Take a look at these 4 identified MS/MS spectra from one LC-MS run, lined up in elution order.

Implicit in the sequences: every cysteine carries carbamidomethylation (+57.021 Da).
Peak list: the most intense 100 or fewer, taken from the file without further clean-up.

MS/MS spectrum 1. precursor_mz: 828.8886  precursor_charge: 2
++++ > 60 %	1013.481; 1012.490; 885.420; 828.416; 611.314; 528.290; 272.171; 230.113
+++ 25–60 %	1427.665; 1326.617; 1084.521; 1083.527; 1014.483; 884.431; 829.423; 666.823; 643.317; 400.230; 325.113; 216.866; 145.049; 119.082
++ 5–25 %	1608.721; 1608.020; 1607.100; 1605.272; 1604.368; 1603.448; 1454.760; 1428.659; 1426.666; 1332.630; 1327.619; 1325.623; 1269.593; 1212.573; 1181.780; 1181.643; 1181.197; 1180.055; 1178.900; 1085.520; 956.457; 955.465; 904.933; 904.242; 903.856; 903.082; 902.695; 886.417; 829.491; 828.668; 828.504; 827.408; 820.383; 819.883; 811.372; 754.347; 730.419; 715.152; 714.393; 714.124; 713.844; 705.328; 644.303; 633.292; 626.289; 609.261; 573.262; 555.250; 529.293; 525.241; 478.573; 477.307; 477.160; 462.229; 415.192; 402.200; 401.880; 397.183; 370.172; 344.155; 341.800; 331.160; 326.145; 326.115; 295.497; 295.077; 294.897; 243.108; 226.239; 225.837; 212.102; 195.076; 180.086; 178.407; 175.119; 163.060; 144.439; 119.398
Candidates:
1. TQTGGQAGAGGQN(+0.98)QQPR - confident, 98%
Monoisotopic mass: 1655.7612 Da
Share of listed intensity explained: 45%
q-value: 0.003
Order not shown by the fragments: T1-Q2, G10-Q12
Explained peaks:
175.119 → y1
272.171 → y2
400.230 → y3
528.290 → y4
643.317 → y5
885.420 → y8
956.457 → y9
1013.481 → y10
1084.521 → y11
1212.573 → y12
1269.593 → y13
1326.617 → y14
1427.665 → y15
230.113 → b2
331.160 → b3
573.262 → b6
644.303 → b7
705.328 → y15-H2O 2+
212.102 → b2-H2O
370.172 → b4-H2O
555.250 → b6-H2O
626.289 → b7-H2O
754.347 → b9-H2O
811.372 → b10-H2O
819.883 → prec-H2O 2+
820.383 → prec-NH3 2+
243.108 → internal GGQ
344.155 → internal QTGG
529.293 → y4 isotope
886.417 → y8 isotope
1014.483 → y10 isotope
1085.520 → y11 isotope
1327.619 → y14 isotope
1428.659 → y15 isotope

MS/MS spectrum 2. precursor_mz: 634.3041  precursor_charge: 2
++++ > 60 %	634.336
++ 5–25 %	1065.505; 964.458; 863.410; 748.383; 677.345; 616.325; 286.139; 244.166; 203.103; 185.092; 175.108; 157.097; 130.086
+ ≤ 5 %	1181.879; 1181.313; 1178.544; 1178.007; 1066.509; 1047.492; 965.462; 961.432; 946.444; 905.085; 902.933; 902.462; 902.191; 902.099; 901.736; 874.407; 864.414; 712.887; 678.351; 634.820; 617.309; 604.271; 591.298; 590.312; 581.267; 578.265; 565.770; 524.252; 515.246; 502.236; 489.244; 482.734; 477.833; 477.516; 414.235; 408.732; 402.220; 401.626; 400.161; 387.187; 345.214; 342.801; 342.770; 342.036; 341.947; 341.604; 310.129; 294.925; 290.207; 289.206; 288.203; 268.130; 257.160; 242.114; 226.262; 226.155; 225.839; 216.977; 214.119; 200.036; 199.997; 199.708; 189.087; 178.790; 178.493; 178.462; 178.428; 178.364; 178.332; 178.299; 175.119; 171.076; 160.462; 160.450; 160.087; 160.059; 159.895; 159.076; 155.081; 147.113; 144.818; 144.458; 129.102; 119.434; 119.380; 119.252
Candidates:
1. TTTTN(+0.98)ASGTSTPK - confident, 99%
Monoisotopic mass: 1266.5939 Da
Share of listed intensity explained: 38%
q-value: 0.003
Order not shown by the fragments: G8-S10
Explained peaks:
147.113 → y1
244.166 → y2
345.214 → y3
590.312 → y6
677.345 → y7
748.383 → y8
863.410 → y9
964.458 → y10
482.734 → y10 2+
1065.505 → y11
203.103 → b2
129.102 → y1-H2O
130.086 → y1-NH3
226.155 → y2-H2O
414.235 → y4-H2O
946.444 → y10-H2O
1047.492 → y11-H2O
524.252 → y11-H2O 2+
185.092 → b2-H2O
286.139 → b3-H2O
387.187 → b4-H2O
175.108 → a2
159.076 → internal AS
171.076 → internal TS-H2O
189.087 → internal TS
678.351 → y7 isotope
864.414 → y9 isotope
965.462 → y10 isotope
1066.509 → y11 isotope

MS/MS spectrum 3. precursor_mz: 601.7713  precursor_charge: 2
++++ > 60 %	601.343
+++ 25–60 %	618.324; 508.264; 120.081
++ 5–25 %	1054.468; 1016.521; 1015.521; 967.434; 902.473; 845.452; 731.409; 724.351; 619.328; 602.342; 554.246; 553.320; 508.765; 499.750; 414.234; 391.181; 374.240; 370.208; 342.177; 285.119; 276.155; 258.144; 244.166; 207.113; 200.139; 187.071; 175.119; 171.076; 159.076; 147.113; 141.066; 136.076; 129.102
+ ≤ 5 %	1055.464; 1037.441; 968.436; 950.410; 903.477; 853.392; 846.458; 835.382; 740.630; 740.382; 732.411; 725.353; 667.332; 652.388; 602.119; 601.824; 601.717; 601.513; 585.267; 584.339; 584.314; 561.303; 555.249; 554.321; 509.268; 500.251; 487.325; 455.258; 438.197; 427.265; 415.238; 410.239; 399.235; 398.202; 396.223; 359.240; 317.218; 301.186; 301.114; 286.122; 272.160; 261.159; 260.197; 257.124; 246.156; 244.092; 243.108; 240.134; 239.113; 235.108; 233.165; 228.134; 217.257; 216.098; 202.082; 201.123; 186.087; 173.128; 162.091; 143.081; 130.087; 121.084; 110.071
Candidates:
1. FSNEGLYDEK via the M+1 peak - confident, 99%
Monoisotopic mass: 1200.5299 Da
Share of listed intensity explained: 24%
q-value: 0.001
Order not shown by the fragments: none
Explained peaks:
147.113 → y1
276.155 → y2
391.181 → y3
554.246 → y4
667.332 → y5
724.351 → y6
853.392 → y7
967.434 → y8
1054.468 → y9
235.108 → b2
129.102 → y1-H2O
130.087 → y1-NH3
258.144 → y2-H2O
835.382 → y7-H2O
950.410 → y8-NH3
1037.441 → y9-NH3
207.113 → a2
301.114 → internal NEG
120.081 → immonium F
136.076 → immonium Y
121.084 → immonium F isotope
555.249 → y4 isotope
725.353 → y6 isotope
968.436 → y8 isotope
1055.464 → y9 isotope

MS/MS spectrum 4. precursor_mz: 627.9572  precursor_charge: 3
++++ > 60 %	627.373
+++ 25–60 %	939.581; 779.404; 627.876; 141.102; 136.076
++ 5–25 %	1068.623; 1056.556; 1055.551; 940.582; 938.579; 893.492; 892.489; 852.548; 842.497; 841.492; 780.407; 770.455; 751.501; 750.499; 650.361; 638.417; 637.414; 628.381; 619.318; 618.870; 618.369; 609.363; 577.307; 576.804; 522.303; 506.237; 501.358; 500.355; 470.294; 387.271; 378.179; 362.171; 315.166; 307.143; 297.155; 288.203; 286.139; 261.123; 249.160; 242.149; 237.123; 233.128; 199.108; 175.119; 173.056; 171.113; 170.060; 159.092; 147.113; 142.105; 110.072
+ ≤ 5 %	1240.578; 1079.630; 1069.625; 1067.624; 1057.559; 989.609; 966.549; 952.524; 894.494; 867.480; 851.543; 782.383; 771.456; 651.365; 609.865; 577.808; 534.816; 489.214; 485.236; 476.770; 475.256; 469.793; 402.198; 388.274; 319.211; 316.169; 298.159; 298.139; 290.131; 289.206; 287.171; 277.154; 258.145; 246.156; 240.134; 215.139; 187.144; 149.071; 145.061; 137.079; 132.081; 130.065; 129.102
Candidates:
1. WMVSHGWNTYIQACK via the M+1 peak - fairly confident, 90%
Monoisotopic mass: 1879.8498 Da
Share of listed intensity explained: 11%
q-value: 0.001
Order not shown by the fragments: W1-H5, G6-T9
Explained peaks:
147.113 → y1
307.143 → y2
378.179 → y3
506.237 → y4
619.318 → y5
782.383 → y6
1240.578 → y10
129.102 → y1-H2O
489.214 → y4-NH3
290.131 → a2
110.072 → immonium H
136.076 → immonium Y
159.092 → immonium W
137.079 → immonium Y isotope

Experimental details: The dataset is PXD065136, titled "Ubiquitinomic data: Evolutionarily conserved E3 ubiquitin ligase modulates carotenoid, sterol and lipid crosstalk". The sample under study is from Phaffia rhodozyma. Proteins were digested with trypsin. Measured on Q Exactive HF-X (HCD).